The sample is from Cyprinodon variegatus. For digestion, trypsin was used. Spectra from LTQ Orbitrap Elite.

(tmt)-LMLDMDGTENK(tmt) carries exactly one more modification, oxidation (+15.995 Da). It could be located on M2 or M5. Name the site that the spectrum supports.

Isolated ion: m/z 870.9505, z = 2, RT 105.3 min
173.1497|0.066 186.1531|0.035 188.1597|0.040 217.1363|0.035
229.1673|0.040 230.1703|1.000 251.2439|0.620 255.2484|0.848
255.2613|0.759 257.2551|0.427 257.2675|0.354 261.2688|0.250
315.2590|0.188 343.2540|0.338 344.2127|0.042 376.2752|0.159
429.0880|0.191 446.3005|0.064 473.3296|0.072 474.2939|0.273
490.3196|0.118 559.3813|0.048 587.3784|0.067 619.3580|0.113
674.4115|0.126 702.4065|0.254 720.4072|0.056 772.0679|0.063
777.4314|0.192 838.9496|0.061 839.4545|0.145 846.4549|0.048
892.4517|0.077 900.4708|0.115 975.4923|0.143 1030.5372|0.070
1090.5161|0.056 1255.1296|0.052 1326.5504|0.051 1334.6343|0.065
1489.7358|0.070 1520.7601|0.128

site: M5 | peptide: (tmt)-LMLDM(ox)DGTENK(tmt). A modification at M5 accounts for b2 at 474.2939 and b3 at 587.3784, whereas one at M2 does not.

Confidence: 0.99
Matched peaks: tag ion 230.1703, a1 315.2590, b1 343.2540, y1 376.2752, a2 446.3005, b2 474.2939, y2 490.3196, a3 559.3813, b3 587.3784, y3 619.3580, a4 674.4115, b4 702.4065, y4 720.4072, y5 777.4314, prec-64(2+) 838.9496, y6 892.4517, b6-64 900.4708, y7-64 975.4923, y8-64 1090.5161